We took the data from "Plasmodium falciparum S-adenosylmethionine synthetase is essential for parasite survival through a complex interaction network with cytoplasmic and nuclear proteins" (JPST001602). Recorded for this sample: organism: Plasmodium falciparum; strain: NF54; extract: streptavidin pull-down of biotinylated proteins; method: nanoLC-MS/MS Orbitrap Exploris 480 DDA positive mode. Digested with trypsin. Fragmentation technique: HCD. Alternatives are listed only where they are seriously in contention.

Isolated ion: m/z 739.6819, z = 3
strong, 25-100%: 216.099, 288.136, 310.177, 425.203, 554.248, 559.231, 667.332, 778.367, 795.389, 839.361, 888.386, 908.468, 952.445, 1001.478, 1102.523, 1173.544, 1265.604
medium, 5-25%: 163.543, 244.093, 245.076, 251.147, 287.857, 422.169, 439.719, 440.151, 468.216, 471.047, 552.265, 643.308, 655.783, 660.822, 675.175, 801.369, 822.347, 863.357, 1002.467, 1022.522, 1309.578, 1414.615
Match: TNEDEHLLNENIQIEDYK
Match probability: 99%
Calculated monoisotopic mass: 2216.0233 Da
Precursor mass error: +0.2 ppm
Explained intensity: 51%
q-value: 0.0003
Neutral mass: 2216.024 Da
Residues whose order the peaks leave open: T1-N2, E3-L7, N9-E10, Y17-K18
Explained peaks:
| m/z | ion |
|---|---|
| 216.099 | b2 |
| 244.093 | internal-NE |
| 245.076 | internal-ED |
| 310.177 | y2 |
| 425.203 | y3 |
| 468.216 | b8-17^2 |
| 554.248 | y4 |
| 667.332 | y5 |
| 778.367 | y6-17 |
| 795.389 | y6 |
| 839.361 | b7 |
| 908.468 | y7 |
| 952.445 | b8 |
| 1001.478 | y16^2 |
| 1022.522 | y8 |
| 1265.604 | y10 |
| 1309.578 | b11 |
Apparently also in the isolation window: GTFATLSELHC[Carbamidomethyl]DK, charge 2, m/z 739.85; its peaks: y3 422.169, y4 559.231, y7 888.386, y9 1102.523